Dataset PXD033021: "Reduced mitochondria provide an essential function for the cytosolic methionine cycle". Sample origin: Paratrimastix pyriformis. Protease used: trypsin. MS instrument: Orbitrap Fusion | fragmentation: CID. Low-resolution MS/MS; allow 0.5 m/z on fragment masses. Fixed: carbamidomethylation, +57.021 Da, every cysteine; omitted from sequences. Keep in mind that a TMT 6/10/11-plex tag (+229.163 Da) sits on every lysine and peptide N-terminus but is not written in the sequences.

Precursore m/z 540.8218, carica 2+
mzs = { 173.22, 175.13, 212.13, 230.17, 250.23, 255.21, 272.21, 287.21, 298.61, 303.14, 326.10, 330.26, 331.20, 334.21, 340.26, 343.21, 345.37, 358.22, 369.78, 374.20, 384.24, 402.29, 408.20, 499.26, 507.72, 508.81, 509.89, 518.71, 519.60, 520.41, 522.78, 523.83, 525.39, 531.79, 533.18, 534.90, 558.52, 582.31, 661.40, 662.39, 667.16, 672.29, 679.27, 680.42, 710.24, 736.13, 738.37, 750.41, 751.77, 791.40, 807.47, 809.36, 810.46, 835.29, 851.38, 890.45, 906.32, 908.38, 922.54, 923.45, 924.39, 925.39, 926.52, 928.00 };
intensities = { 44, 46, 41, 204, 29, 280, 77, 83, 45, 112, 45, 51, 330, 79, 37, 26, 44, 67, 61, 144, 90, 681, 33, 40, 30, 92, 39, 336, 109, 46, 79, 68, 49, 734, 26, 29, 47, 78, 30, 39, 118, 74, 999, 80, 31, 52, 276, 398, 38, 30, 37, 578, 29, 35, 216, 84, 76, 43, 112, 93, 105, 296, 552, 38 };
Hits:
1) TAPPAAAPR - 0.99
PTMs: only the fixed ones | Chemical formula: C45[13C]4H82N13[15N]O13 | Intensity explained: 60% | Bonds covered: 7 of 8 | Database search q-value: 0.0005 | Source protein: UPF0769 protein C21orf59 (PAPYR_7799, A0ABQ8UFH2) | Location: 279-287 | Precursor neutral mass: 1079.629 Da | Order taken from the database: P4-A5
Labelled peaks: 175.13: y1; 255.21: y2-NH3; 272.21: y2; 303.14: a1; 326.10: y3-NH3; 331.20: b1; 343.21: y3; 374.20: a2; 384.24: b2-H2O; 402.29: b2; 499.26: b3; 531.79: prec-H2O++; 582.31: y6; 662.39: y7-NH3; 667.16: b5; 679.27: y7; 680.42: y7 isotope; 738.37: b6; 750.41: y8; 791.40: b7-H2O; 809.36: b7; 810.46: b7 isotope; 906.32: b8